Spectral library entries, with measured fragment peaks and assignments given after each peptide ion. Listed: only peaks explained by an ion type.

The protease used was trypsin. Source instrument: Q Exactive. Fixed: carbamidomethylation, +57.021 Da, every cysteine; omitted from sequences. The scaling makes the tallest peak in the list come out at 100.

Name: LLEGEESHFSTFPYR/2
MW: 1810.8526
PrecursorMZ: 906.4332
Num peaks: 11
175.12 14 y1
187.07 9 int. EG
199.18 40 a2
227.18 8 b2
418.21 13 y3-NH3
435.23 44 y3
770.38 75 y6
917.45 100 y7
1054.52 25 y8
1141.54 21 y9
1270.58 20 y10
Conf.: confident, 99%